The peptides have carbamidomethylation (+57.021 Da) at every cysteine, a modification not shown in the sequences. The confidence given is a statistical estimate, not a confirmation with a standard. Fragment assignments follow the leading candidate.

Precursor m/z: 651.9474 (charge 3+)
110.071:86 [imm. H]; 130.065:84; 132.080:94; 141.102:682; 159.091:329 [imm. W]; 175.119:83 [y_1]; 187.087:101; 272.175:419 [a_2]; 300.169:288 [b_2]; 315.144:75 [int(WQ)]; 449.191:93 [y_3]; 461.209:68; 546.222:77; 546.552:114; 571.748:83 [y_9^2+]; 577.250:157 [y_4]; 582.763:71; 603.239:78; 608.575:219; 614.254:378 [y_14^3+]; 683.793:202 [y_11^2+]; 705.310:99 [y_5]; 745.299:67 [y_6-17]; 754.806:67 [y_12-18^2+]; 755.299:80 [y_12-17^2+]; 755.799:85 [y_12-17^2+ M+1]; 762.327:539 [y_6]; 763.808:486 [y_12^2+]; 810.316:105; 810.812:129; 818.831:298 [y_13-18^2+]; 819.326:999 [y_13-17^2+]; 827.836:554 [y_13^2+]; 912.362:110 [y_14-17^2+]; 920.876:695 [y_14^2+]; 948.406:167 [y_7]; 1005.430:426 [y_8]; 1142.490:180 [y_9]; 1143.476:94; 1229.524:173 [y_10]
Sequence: IWQCHSHGWGQQNCR
Reliability: 0.99
Molecular formula: C82H116N30O23S2
Calculated monoisotopic mass: 1952.8271 Da
Precursor mass error: -3.4 ppm
Backbone bonds with an ion: 13 of 14
Protein match: Scavenger receptor cysteine-rich type 1 protein M130 (CD163, Q86VB7)
Measured neutral mass: 1952.820 Da
Order not fixed by the main ion series: N13-C14

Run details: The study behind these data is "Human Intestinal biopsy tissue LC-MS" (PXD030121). The material is from Homo sapiens. Digest: trypsin. Spectra were recorded on Orbitrap Exploris 480 using HCD fragmentation.